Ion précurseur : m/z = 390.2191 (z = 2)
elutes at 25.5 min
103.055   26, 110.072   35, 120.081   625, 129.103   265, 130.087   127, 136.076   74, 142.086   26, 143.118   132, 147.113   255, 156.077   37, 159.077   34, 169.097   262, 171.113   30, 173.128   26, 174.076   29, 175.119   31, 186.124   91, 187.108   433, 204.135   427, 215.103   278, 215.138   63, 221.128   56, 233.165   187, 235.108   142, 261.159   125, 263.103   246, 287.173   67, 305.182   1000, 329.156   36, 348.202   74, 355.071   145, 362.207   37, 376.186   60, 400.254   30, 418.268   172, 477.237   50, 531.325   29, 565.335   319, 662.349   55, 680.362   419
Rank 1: VDFITGK (confident, 99%)
PTMs: none
Chemical formula: C36H58N8O11
Mass error: +1.5 ppm
Explained intensity: 84%
Stretches of unproven order: none
Peaks accounted for:
120.081: immonium F
129.103: y1-H2O
130.087: y1-NH3
147.113: y1
159.077: int. TG
186.124: y2-H2O
187.108: a2
204.135: y2
215.103: b2
215.138: int. IT
233.165: int. FI-CO
235.108: int. DF-CO
261.159: int. FI
263.103: int. DF
287.173: y3-H2O
305.182: y3
362.207: int. FIT
376.186: int. DFI
400.254: y4-H2O
418.268: y4
477.237: int. DFIT
565.335: y5
662.349: y6-H2O
680.362: y6

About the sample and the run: The protease used was trypsin. MS instrument: Q Exactive HF | fragmentation: HCD.